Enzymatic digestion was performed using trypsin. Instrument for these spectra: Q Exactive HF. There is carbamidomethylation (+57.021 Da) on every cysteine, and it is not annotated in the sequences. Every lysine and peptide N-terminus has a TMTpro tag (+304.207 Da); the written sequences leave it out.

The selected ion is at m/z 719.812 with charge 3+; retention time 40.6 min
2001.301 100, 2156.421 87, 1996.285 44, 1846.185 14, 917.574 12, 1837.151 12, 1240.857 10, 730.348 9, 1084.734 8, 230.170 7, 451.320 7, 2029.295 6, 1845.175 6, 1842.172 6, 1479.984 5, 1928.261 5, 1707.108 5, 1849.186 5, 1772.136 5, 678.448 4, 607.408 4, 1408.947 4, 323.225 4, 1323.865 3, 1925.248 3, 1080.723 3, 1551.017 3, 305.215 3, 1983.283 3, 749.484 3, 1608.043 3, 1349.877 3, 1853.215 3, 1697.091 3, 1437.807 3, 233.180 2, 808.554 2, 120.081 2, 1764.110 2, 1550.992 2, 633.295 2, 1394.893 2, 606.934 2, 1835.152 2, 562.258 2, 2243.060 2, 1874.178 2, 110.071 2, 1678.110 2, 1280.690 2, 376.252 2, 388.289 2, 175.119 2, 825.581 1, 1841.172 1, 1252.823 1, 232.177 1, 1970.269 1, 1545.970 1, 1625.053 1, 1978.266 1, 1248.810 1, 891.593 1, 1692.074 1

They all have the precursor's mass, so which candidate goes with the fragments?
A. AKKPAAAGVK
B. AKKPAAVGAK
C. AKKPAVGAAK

Candidate A: AKKPAAAGVK. Matches (b and y ions) = 15 for A, 12 for B and 10 for C.

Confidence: almost certain
Identified fragments:
| m/z | ion |
|---|---|
| 451.320 | y1 |
| 607.408 | y3 |
| 678.448 | y4 |
| 749.484 | y5 |
| 917.574 | y7 |
| 1349.877 | y8 |
| 891.593 | y9 2+ |
| 376.252 | b1 |
| 808.554 | b2 |
| 1240.857 | b3 |
| 1408.947 | b5 |
| 1479.984 | b6 |
| 1551.017 | b7 |
| 1608.043 | b8 |
| 1707.108 | b9 |
| 305.215 | intact tag |